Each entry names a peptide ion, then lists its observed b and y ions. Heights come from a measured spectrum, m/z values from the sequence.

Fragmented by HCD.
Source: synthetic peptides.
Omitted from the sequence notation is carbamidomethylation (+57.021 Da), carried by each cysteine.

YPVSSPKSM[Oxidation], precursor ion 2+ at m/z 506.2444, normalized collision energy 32
166.053  80 [y1], 253.085  120 [y2], 261.123  330 [b2], 360.192  50 [b3],
381.180  60 [y3], 424.713  620 [y8++], 447.224  30 [b4], 478.233  700 [y4],
534.256  10 [b5], 565.265  220 [y5], 652.297  1000 [y6], 751.365  490 [y7],
759.404  20 [b7], 848.418  120 [y8]

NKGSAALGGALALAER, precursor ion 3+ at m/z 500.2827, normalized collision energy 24
175.119  50 [y1], 243.145  20 [b2], 244.645  20 [y4++], 265.140  10 [b6++],
280.164  20 [y5++], 304.162  90 [y2], 321.682  40 [b7++], 336.706  100 [y6++],
350.193  90 [b8++], 372.224  20 [y7++], 375.199  350 [y3], 378.704  200 [b9++],
400.735  20 [y8++], 414.222  220 [b10++], 429.246  10 [y9++], 458.236  30 [b5],
470.764  110 [b11++], 485.788  20 [y10++], 488.283  620 [y4], 506.283  80 [b12++],
529.273  310 [b6], 559.320  1000 [y5], 562.825  10 [b13++], 642.357  140 [b7],
672.404  380 [y6], 699.378  60 [b8], 743.441  60 [y7], 756.400  230 [b9],
800.462  100 [y8], 827.437  510 [b10], 857.484  210 [y9], 940.521  60 [b11],
1011.558  60 [b12]

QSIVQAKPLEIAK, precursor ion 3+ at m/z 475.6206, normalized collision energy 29
147.113  170 [y1], 216.098  30 [b2], 218.150  150 [y2], 329.182  30 [b3],
331.234  100 [y3], 335.710  190 [y6++], 399.758  70 [y7++], 426.751  20 [b8++],
428.250  30 [b4], 435.276  90 [y8++], 460.277  70 [y4], 499.306  310 [y9++],
548.840  820 [y10++], 573.361  60 [y5], 605.382  230 [y11++], 639.874  30 [b12++],
648.898  210 [y12++], 670.413  1000 [y6], 798.508  100 [y7], 869.545  160 [y8],
997.604  50 [y9]

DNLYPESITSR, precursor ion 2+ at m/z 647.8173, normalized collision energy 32
175.119  30 [y1], 230.077  720 [b2], 343.161  340 [b3], 363.199  20 [y3],
395.209  100 [y7++], 476.283  10 [y4], 476.740  20 [y8++], 563.315  80 [y5],
692.357  40 [y6], 789.410  1000 [y7], 952.473  180 [y8], 1065.557  30 [y9]

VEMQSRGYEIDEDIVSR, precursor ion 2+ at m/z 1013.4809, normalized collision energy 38
175.119  420 [y1], 229.118  480 [b2], 262.151  170 [y2], 360.159  90 [b3],
361.219  110 [y3], 474.303  1000 [y4], 540.743  60 [b9++], 575.249  20 [b5],
589.330  160 [y5], 654.798  20 [b11++], 718.373  580 [y6], 726.360  20 [y12++],
731.350  140 [b6], 769.876  40 [y13++], 776.833  60 [b13++], 833.400  160 [y7],
899.425  350 [y15++], 946.484  190 [y8], 951.435  60 [b8], 1075.527  130 [y9],
1080.478  310 [b9], 1238.590  70 [y10], 1295.611  280 [y11], 1308.589  420 [b11],
1437.631  60 [b12], 1552.658  410 [b13]

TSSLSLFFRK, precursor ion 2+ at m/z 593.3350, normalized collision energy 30
147.113  40 [y1], 189.087  240 [b2], 276.119  170 [b3], 303.214  70 [y2],
355.721  20 [y5++], 389.203  30 [b4], 399.237  80 [y6++], 450.282  150 [y3],
455.779  110 [y7++], 476.235  30 [b5], 499.295  360 [y8++], 520.282  20 [b9++],
542.811  200 [y9++], 597.351  440 [y4], 710.435  350 [y5], 797.467  1000 [y6],
910.551  260 [y7], 997.583  480 [y8], 1039.557  30 [b9], 1084.615  70 [y9]

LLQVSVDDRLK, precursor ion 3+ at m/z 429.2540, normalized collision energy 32
147.113  220 [y1], 227.175  120 [b2], 260.197  30 [y2], 266.166  70 [y4++],
323.680  30 [y5++], 355.234  60 [b3], 373.214  110 [y6++], 416.298  180 [y3],
416.730  220 [y7++], 466.264  80 [y8++], 531.325  440 [y4], 586.835  50 [y10++],
646.352  630 [y5], 745.420  240 [y6], 832.452  1000 [y7], 931.521  340 [y8]

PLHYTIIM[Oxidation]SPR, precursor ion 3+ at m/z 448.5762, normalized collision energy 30
175.119  130 [y1], 211.144  40 [b2], 253.623  10 [y4++], 256.137  30 [b4++],
272.172  140 [y2], 306.661  180 [b5++], 310.165  120 [y5++], 348.203  240 [b3],
359.204  460 [y3], 363.203  40 [b6++], 506.239  1000 [y4], 511.266  160 [b4],
567.292  30 [y9++], 612.314  400 [b5], 619.323  510 [y5], 725.398  270 [b6],
732.407  90 [y6], 833.455  30 [y7], 838.482  50 [b7], 996.518  20 [y8]

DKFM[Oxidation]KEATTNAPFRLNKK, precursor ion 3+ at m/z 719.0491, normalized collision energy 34
147.113  940 [y1], 244.129  610 [b2], 275.208  260 [y2], 391.198  310 [b3],
451.782  160 [y7++], 538.233  130 [b4], 544.322  90 [y9++], 680.888  110 [y12++],
745.410  240 [y13++], 809.457  200 [y14++], 902.557  1000 [y7], 956.509  90 [y16++],
973.594  150 [y8], 1087.637  160 [y9], 1188.685  130 [y10]

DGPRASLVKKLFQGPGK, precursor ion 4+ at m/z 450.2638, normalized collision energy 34
147.113  370 [y1], 151.097  70 [y3++], 173.056  130 [b2], 179.608  50 [y4++],
204.134  260 [y2], 243.637  40 [y5++], 292.643  90 [b6++], 301.187  500 [y3],
358.208  1000 [y4], 367.897  80 [y10+++], 405.592  100 [y11+++], 437.761  260 [y8++],
438.263  80 [b12+++], 486.267  150 [y5], 497.247  70 [b5], 501.808  680 [y9++],
526.814  40 [b10++], 532.307  60 [b15+++], 542.667  340 [y15+++], 551.343  330 [y10++],
561.674  200 [y16+++], 583.356  150 [b11++], 584.279  530 [b6], 607.885  110 [y11++],
633.336  310 [y6], 656.890  60 [b12++], 697.363  610 [b7], 720.920  50 [b13++],
746.420  420 [y7], 749.430  110 [b14++], 796.431  190 [b8], 874.515  430 [y8],
924.526  90 [b9], 1002.609  50 [y9]

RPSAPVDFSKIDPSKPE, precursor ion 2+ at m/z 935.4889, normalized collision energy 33
245.113  300 [y2], 254.161  70 [b2], 341.193  10 [b3], 373.208  130 [y3],
412.230  50 [b4], 460.240  20 [y4], 557.293  390 [y5], 599.833  50 [b11++],
608.352  30 [b6], 657.346  180 [b12++], 672.320  40 [y6], 705.872  60 [b13++],
723.378  390 [b7], 749.388  130 [b14++], 813.436  1000 [b15++], 861.962  50 [b16++],
870.447  60 [b8], 957.479  90 [b9], 1000.531  10 [y9], 1085.574  130 [b10],
1147.599  50 [y10], 1198.658  100 [b11], 1313.685  780 [b12], 1497.770  20 [b14],
1625.865  30 [b15]